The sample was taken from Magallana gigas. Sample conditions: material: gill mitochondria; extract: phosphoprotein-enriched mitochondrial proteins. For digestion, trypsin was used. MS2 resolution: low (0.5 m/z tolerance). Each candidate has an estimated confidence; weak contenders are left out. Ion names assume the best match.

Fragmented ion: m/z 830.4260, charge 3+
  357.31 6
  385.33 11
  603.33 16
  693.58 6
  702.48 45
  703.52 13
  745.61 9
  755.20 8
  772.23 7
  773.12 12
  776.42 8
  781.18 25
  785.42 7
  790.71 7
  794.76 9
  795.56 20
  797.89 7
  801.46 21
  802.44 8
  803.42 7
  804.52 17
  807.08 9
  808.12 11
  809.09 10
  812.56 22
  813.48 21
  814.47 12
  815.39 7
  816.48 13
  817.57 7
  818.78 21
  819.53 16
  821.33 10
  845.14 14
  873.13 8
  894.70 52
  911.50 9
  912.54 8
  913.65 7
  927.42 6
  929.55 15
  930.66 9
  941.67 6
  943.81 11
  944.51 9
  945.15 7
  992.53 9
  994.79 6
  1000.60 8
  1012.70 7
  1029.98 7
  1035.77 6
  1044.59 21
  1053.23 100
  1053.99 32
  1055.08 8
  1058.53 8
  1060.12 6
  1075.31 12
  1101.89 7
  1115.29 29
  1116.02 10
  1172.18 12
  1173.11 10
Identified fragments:
y5 603.33
y6 702.48
y7 801.46
y8 929.55
y9 1000.60
y19++ 1053.23
b4 385.33
b7 776.42
b14++ 745.61
b15++ 781.18
b16++ 845.14
b17++ 894.70
b21++ 1115.29
b22++ 1172.18
y8-H2O 911.50
b19-H2O++ 992.53
y6 isotope 703.52
y7 isotope 802.44
y8 isotope 930.66
Candidates: {"ASLLPFFNNAADDLAQVVDNLNK": 0.90}
Modifications: none; Formula: C111H173N29O36; Error: -1.5 ppm; Matched intensity: 46%; Bonds covered: 9 of 22; Measured neutral mass: 2488.256 Da